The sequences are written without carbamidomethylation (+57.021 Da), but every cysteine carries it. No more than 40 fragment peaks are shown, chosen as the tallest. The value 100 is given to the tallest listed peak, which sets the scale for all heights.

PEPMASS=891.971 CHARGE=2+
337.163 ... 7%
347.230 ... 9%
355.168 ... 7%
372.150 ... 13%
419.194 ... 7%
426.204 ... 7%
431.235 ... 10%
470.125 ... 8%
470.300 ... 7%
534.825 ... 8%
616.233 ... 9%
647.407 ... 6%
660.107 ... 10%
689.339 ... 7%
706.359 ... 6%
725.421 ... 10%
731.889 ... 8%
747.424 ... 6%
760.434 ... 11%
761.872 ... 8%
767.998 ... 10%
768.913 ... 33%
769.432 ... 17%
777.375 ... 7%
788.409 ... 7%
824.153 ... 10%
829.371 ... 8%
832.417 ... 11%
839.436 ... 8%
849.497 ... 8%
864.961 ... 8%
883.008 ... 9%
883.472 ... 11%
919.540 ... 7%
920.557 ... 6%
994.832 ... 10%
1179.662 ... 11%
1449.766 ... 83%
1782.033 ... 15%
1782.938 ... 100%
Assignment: FVSPSSTASATTSVLTAR, 45%
Measured neutral mass: 1781.927 Da
Peak labels:
ion	m/z
b4	431.235
y7	747.424
b8	777.375
y15	1449.766

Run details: Sample: Arabidopsis thaliana. Experimental condition: material: seedlings; time: 10 days; extract: anti-GFP immunoprecipitation. Protease used: trypsin. Spectra were acquired by CID fragmentation; the instrument was timsTOF Pro.